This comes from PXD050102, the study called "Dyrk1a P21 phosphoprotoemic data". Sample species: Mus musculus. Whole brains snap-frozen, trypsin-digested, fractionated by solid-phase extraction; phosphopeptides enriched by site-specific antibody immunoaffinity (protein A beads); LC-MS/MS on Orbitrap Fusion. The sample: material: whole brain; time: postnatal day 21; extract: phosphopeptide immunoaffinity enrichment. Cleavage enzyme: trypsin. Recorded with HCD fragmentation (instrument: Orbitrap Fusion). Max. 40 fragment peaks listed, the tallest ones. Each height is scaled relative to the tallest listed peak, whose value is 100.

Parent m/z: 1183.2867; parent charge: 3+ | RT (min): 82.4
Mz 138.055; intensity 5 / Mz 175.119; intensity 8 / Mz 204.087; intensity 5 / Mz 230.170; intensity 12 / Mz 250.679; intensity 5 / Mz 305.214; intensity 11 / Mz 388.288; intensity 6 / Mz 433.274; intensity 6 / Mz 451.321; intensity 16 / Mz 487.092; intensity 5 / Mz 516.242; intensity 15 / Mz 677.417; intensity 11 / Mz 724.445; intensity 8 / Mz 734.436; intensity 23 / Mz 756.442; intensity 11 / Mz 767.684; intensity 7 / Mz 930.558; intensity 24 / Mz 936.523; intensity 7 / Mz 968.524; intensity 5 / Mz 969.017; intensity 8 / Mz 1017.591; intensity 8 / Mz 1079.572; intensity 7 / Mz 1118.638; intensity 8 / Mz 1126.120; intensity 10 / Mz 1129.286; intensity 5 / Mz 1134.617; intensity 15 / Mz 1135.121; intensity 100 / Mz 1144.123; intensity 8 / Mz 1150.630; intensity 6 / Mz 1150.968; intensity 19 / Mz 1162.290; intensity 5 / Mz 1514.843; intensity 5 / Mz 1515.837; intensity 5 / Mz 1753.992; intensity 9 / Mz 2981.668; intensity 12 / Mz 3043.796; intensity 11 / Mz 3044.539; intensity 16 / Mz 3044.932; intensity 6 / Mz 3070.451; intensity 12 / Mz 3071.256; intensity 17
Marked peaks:
tag ion	305.214
y1	451.321
y3	677.417
y4	734.436
b9^2	756.442
y6	930.558
b13-H3PO4^2	968.524
b13-H3PO4^2 isotope	969.017
y7	1017.591
b8	1079.572
y8	1118.638
precursor-H3PO4^3	1150.630
precursor-H3PO4^3 isotope	1150.968
y12	1514.843
y12 isotope	1515.837
Peptide: (+304.21)-GEAM(+15.99)ATVVK(+304.21)PEES(+79.97)PAEVTSPVGPEK(+304.21), 90%
PTMs: a TMTpro tag on the N-terminus, oxidation on M4, a TMTpro tag on K9, phosphorylation on S13 and a TMTpro tag on K25
Theoretical neutral mass: 3546.8350 Da
Source protein: SR-related and CTD-associated factor 4 (Scaf4, Q7TSH6)
Species: Mus musculus
Measured neutral mass: 3546.838 Da
Residues whose order the peaks leave open: G1-V8, P10-S13, P14-V17, P20-V21, P23-E24